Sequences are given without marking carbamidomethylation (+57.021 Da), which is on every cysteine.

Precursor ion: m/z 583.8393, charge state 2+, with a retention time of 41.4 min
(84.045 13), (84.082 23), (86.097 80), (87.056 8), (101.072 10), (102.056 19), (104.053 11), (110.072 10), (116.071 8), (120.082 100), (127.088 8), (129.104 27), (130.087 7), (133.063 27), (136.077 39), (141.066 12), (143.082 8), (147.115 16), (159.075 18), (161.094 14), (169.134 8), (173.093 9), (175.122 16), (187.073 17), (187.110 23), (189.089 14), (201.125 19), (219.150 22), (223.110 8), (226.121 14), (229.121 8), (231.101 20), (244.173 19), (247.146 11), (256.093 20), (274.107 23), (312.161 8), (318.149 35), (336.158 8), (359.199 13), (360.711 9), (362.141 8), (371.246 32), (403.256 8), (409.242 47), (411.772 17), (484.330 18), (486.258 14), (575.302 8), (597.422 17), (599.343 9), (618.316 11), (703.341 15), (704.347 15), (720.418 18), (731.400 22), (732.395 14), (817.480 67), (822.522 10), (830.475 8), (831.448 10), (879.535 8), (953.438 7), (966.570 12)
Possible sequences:
- EASGPQLLPVR [0.85]
Modified residues: none
Formula: C51H87N15O16
Monoisotopic mass: 1165.6455 Da
Precursor mass error: +15.9 ppm
Explained intensity: 23%
Bonds covered: 7 of 10
Species: Homo sapiens
Cleavage: one end was not made by the enzyme
Residues whose order the peaks leave open: E1-A2, P5-Q6, P9-V10
Assigned peaks:
| m/z | ion |
|---|---|
| 84.045 | immonium E-H2O |
| 86.097 | immonium L/I |
| 101.072 | immonium Q |
| 102.056 | a1 |
| 173.093 | a2 |
| 175.122 | y1 |
| 371.246 | y3 |
| 403.256 | y7-NH3²⁺ |
| 411.772 | y7²⁺ |
| 484.330 | y4 |
| 597.422 | y5 |
| 822.522 | y7 |
| 879.535 | y8 |
| 966.570 | y9 |

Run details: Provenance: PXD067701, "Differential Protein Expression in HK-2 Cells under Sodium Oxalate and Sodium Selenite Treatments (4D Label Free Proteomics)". The sample under study is from Homo sapiens. The sample: strain: HK-2; material: cells. Proteins were proteolysed with trypsin. The peptide ions were fragmented by HCD; the mass spectrometer was Q Exactive.